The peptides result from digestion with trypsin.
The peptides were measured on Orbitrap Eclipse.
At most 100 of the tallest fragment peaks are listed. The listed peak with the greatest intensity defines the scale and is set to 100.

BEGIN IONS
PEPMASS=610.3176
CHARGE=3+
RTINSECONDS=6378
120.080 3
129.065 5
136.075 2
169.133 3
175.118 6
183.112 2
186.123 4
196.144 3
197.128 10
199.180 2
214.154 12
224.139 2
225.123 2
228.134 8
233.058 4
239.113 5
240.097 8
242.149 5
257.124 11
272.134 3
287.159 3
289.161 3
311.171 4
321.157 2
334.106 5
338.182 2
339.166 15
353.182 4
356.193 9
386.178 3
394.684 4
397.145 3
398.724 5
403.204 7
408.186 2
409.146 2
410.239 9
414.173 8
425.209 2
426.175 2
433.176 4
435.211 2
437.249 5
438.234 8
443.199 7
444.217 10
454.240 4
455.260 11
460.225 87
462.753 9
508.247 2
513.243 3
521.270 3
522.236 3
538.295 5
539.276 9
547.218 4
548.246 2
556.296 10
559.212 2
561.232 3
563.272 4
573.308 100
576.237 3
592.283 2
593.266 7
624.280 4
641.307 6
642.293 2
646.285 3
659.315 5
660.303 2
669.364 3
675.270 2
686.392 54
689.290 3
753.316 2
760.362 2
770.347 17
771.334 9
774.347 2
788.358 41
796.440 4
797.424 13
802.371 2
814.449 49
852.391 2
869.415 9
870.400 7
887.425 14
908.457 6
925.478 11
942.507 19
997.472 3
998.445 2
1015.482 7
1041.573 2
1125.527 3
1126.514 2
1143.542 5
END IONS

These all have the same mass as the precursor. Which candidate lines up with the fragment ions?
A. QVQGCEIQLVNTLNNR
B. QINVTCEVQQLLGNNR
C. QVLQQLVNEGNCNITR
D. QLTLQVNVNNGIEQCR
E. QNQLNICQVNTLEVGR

B, i.e. QINVTCEVQQLLGNNR. Matching the b and y ions to the spectrum gives 5 for A, 18 for B, 2 for C, 2 for D and 1 for E.

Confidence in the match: firm
Ion assignments:
- y5, 573.308
- y4, 460.225
- y6, 686.392
- y7, 814.449
- b7, 788.358
- y8, 942.507
- b7-H2O, 770.347
- b3-NH3, 339.166
- b8, 887.425
- y7-NH3, 797.424
- a2, 214.154
- y8-NH3, 925.478
- b4, 455.260
- int(QQ), 257.124
- b7-NH3, 771.334
- b8-H2O, 869.415
- b5-NH3, 539.276
- b3, 356.193
- b4-NH3, 438.234
- int(IN), 228.134
- y3, 403.204
- b9, 1015.482
- y4-NH3, 443.199
- b8-NH3, 870.400
- b6-H2O, 641.307
- y1, 175.118
- b6, 659.315
- b10, 1143.542
- int(TCE), 334.106
- b4-H2O, 437.249
- b2, 242.149
- b5-H2O, 538.295
- int(VTCE), 433.176
- int(CE), 233.058
- b10-H2O, 1125.527
- b9-H2O, 997.472
- y2-NH3, 272.134
- y6-NH3, 669.364
- y5++, 287.159
- y3-NH3, 386.178
- y2, 289.161
- a7, 760.362
- b2-H2O, 224.139
- b3-H2O, 338.182
- y9, 1041.573
- b2-NH3, 225.123
- b10-NH3, 1126.514
- b6-NH3, 642.293